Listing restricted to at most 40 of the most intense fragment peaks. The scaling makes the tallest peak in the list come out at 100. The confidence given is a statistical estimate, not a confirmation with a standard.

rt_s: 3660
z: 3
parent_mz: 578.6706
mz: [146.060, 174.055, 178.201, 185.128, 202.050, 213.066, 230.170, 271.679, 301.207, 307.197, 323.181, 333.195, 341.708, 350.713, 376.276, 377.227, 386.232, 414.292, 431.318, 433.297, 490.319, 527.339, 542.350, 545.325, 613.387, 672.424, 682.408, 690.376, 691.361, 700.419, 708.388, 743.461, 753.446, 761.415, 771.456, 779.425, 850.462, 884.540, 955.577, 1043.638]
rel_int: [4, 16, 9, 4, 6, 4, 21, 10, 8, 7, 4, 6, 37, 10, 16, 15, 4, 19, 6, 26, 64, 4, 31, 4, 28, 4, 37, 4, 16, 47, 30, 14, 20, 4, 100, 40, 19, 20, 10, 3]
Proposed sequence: (tmt)-ALQASALAAW(diox)GGK(tmt)
Assignment confidence: 0.90
Mods: a TMT 6/10/11-plex tag on the N-terminus, dioxidation on W10 and a TMT 6/10/11-plex tag on K13; Elemental formula: C72[13C]8H130N18[15N]2O22; Theoretical neutral mass: 1732.9878 Da; Mass error: +1.3 ppm; Backbone bonds with an ion: 12 of 12; Source protein: Fructose-bisphosphate aldolase B (Aldob, Q91Y97); Protein positions: 305-317; Organism: Mus musculus
Fragment ions: 376.276 y1+, 433.297 y2+, 490.319 y3+, 708.388 y4+, 779.425 y5+, 850.462 y6+, 301.207 b1+, 414.292 b2+, 542.350 b3+, 613.387 b4+, 700.419 b5+, 771.456 b6+, 884.540 b7+, 955.577 b8+, 690.376 y4-H2O+, 691.361 y4-NH3+, 682.408 b5-H2O+, 753.446 b6-H2O+, 672.424 a5+, 743.461 a6+, 185.128 int(AL), 230.170 tag ion

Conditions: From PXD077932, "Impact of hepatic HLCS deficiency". The sample was obtained from Mus musculus. Sample details: run type: fraction series; material: liver; genotype: Hlcs floxed; time: 24 h fasted; tmt mix: eGFP-injected control and iCre-injected Hlcs liver knockout; fraction: 12. The peptides result from digestion with trypsin. Instrument and fragmentation method: Orbitrap Fusion Lumos, HCD.